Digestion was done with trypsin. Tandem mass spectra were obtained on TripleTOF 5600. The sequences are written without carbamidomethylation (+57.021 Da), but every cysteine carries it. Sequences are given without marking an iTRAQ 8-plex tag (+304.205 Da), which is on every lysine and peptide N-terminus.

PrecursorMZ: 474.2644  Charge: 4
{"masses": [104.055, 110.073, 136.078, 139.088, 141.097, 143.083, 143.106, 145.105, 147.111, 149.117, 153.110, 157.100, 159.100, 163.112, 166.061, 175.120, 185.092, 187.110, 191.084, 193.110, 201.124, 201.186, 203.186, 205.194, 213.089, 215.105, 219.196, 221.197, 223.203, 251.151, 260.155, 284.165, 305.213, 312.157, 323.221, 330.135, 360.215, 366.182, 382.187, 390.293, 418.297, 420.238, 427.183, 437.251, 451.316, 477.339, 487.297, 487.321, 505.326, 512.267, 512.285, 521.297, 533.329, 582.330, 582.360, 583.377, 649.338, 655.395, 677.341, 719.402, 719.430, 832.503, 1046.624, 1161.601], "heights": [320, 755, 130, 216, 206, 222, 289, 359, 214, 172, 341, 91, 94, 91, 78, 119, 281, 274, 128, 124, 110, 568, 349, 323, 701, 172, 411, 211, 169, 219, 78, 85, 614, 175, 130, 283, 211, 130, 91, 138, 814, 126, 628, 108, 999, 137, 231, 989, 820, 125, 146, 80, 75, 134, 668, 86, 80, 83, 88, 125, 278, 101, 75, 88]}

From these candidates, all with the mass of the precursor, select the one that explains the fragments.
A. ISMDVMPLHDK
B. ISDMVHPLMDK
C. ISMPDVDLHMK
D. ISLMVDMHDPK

Option C: ISMPDVDLHMK. A count of matched b and y ions gives 4 for A, 3 for B, 9 for C and 3 for D.

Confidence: 0.99
Peak assignments:
- 451.316: y1
- 582.360: y2
- 719.430: y3
- 360.215: y3++
- 832.503: y4
- 1161.601: y7
- 420.238: y8+++
- 418.297: b1
- 505.326: b2
- 487.321: b2-H2O
- 477.339: a2
- 312.157: internal PDV
- 427.183: internal PDVD
- 104.055: immonium M
- 110.073: immonium H
- 305.213: whole tag